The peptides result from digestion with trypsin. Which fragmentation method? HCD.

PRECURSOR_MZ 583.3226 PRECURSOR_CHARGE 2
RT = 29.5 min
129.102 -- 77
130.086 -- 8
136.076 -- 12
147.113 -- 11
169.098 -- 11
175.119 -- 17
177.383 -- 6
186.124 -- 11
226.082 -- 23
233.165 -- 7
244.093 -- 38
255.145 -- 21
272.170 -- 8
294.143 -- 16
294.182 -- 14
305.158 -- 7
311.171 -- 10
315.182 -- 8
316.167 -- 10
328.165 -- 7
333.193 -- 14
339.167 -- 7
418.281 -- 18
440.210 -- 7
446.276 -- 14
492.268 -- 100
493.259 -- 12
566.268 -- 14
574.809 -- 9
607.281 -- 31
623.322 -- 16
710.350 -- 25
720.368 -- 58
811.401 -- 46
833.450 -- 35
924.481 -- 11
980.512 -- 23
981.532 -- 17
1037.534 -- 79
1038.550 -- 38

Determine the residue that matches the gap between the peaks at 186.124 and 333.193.
Peak-to-peak difference 147.069; matches phenylalanine (F), residue mass 147.068.

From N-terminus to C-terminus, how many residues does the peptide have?
Number of residues: 10.

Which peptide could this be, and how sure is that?
KGFILDGYPR
Confidence: 85%
Other possibilities: KGFLIDGYPR - 15%
These differ only by I and L, which have the same mass.

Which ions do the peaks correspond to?
Y immonium: 136.076
b(2)-NH3: 169.098
y(1): 175.119
b(2): 186.124
y(2)-NH3: 255.145
y(2): 272.170
b(3)-H2O: 315.182
b(3)-NH3: 316.167
b(3): 333.193
a(4): 418.281
b(4): 446.276
precursor-NH3(2+): 574.809
y(5): 607.281
y(6): 720.368
y(7): 833.450
y(8): 980.512
y(9): 1037.534

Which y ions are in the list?
y1, y2, y5, y6, y7, y8 and y9.